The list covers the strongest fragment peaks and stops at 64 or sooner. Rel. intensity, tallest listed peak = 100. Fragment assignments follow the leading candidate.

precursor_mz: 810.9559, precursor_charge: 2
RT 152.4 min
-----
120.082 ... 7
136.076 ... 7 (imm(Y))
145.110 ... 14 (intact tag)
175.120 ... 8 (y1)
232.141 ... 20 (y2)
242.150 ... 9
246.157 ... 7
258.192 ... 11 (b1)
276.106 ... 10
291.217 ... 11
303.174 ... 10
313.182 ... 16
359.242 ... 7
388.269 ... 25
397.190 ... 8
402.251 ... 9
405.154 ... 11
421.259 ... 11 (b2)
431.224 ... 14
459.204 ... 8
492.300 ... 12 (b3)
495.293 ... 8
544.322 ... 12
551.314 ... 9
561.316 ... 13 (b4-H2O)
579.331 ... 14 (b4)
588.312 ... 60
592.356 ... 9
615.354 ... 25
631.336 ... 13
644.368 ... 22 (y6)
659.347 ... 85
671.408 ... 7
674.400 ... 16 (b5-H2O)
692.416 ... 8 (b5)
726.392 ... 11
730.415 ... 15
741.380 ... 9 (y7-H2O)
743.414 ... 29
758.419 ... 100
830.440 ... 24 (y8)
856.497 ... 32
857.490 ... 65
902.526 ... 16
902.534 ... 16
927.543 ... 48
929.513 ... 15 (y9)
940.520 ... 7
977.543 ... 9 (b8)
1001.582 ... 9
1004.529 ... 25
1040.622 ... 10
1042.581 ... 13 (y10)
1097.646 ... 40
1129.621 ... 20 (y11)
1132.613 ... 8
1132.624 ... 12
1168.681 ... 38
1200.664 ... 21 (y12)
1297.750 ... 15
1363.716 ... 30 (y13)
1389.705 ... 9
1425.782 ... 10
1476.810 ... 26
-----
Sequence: [+144.1021]-LYASLVADAILDGR (prob. 0.99)
Mods: an iTRAQ 4-plex tag on the N-terminus
Chemical formula: C70[13C]3H121N18[15N]O22
Matched intensity: 25%
Cleavages seen: 9 of 13
Protein match: Small ribosomal subunit protein uS2 (rpsB, A0A2W1KH19)

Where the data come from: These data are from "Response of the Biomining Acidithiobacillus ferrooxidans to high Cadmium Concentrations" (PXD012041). Source organism: Acidithiobacillus ferrooxidans ATCC 53993. The sample: strain: ATCC 53993; material: cells; itraq mix: control (114), adapted to 100 mM CdSO4 (115), 60 min shock in 75 mM CdSO4 (116). Cleaved with trypsin. The instrument in this experiment was TripleTOF 5600.